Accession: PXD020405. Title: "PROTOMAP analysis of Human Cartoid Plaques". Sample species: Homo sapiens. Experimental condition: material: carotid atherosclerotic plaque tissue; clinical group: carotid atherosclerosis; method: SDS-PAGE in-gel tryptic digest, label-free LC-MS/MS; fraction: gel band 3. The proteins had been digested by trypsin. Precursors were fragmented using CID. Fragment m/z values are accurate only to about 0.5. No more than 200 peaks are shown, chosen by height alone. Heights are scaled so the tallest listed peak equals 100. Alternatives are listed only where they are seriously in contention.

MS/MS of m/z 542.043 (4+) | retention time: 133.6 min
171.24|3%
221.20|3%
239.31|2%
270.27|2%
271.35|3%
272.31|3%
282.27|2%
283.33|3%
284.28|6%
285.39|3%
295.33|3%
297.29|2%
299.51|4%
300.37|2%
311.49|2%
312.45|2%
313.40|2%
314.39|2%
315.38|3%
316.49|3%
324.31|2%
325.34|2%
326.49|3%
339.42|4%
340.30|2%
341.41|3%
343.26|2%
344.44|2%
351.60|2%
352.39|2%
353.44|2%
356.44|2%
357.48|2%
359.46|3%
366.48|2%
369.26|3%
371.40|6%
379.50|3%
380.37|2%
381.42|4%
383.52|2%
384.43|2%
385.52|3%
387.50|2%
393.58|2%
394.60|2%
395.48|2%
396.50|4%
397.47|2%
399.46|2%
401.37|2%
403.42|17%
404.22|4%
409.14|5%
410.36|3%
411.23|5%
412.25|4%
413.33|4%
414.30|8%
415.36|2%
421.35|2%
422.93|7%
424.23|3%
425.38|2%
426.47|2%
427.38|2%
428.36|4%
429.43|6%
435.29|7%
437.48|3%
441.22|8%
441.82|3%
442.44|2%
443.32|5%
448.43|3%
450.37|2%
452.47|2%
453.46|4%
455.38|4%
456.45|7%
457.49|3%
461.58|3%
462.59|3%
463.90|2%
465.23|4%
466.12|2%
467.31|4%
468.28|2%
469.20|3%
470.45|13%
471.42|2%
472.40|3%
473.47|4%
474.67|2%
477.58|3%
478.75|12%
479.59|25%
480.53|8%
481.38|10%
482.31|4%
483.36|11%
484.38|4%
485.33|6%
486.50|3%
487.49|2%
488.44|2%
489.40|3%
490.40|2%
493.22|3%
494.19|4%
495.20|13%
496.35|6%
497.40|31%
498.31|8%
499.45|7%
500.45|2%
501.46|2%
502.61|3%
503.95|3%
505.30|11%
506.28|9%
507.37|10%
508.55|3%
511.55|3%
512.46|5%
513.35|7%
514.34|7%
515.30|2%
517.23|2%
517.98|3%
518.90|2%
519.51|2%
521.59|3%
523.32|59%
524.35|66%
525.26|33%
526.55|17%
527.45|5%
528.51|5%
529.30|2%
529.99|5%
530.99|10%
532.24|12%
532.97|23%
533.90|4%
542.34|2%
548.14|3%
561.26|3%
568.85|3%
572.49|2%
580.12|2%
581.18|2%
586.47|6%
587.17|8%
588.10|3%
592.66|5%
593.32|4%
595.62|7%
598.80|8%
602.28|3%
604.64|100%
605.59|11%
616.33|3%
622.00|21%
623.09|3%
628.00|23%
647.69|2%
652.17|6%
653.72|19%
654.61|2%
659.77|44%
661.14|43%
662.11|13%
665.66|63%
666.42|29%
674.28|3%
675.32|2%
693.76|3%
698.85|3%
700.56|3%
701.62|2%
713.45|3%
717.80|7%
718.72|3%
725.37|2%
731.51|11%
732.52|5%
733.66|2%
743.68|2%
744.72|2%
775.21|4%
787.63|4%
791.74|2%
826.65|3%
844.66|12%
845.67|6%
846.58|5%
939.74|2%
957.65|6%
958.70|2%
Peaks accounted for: 497.40 is y8++, 604.64 is y10++, 403.42 is y10+++, 661.14 is y11++, 441.22 is y11+++, 598.80 is y16+++, 628.00 is y17+++, 665.66 is y18+++, 284.28 is b3, 616.33 is b7, 844.66 is b9, 479.59 is b10++, 659.77 is b13++, 470.45 is b10-H2O++, 731.51 is y6 or b8, 845.67 is b9 13C
Candidate peptides:
- GILSGTSDLLLTFDEAEVRK as its M+1 isotope | about even
- GILSGTSDLLLTFDEAEVR(cit)K | less likely